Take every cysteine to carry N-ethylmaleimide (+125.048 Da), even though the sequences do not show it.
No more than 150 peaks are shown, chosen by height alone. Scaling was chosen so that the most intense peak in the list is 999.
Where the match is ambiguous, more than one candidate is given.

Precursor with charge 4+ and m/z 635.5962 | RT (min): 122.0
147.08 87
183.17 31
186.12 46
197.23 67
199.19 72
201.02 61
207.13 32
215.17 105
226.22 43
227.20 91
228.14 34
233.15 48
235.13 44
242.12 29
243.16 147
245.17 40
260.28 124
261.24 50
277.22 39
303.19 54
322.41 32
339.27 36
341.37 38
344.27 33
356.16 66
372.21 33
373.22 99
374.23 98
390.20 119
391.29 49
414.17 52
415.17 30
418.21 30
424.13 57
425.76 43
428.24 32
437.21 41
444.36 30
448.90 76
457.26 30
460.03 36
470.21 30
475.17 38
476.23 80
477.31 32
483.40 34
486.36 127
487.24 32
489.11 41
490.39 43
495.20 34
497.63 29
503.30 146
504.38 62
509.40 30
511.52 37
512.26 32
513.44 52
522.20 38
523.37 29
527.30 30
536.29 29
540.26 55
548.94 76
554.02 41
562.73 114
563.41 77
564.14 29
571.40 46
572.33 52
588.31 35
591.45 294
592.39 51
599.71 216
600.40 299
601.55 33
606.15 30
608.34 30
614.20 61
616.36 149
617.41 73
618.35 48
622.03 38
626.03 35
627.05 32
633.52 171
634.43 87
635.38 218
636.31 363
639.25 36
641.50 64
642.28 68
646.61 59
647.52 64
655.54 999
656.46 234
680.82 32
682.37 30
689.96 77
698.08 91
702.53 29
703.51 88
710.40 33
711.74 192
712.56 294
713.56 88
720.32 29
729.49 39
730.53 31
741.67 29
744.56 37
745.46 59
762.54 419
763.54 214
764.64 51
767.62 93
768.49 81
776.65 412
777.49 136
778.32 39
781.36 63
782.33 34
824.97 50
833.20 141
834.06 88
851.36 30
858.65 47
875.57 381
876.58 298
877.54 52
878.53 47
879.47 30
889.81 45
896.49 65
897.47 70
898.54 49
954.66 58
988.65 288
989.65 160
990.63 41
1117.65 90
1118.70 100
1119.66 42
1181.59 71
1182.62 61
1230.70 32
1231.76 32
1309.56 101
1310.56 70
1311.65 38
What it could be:
1) KPLHYAADCGQLEILEFLLLK 0.99
PTMs: only the fixed ones; Chemical formula: C119H187N27O32S; Monoisotopic mass: 2538.3556 Da; Error: +0.0 ppm; Backbone bonds with an ion: 17 of 20; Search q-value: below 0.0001; Measured neutral mass: 2538.356 Da; Stretches of unproven order: K1-P2, Y5-A6, A7-D8
Assigned peaks: y1 = 147.08, b2 = 226.22, y2-NH3 = 243.16, y2 = 260.28, b3 = 339.27, y3 = 373.22, b4 = 476.23, b4 iso1 = 477.31, y4 = 486.36, y4 iso1 = 487.24, b9++ = 562.73, b10++ = 591.45, y10++ or y5-NH3 = 616.36, y5 = 633.52, y5 iso1 = 634.43, b11++ = 655.54, b6 = 710.40, b12++ = 711.74, y6 = 762.54, y6 iso1 = 763.54, b13-H2O++ = 767.62, b13++ = 776.65, b14++ = 833.20, y7 = 875.57, b8 = 896.49, y8 = 988.65, y8 iso1 = 989.65, y9 = 1117.65, b10 = 1181.59, b10 iso1 = 1182.62, y10 = 1230.70, b11 = 1309.56, b11 iso1 = 1310.56

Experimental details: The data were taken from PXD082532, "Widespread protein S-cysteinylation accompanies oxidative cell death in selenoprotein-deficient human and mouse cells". The study's record names Homo sapiens and Mus musculus. Recorded for this sample: extract: in-gel tryptic digest. The digest was prepared with trypsin. MS instrument: Orbitrap Fusion Lumos | fragmentation: HCD. Low-resolution MS/MS; allow 0.5 m/z on fragment masses.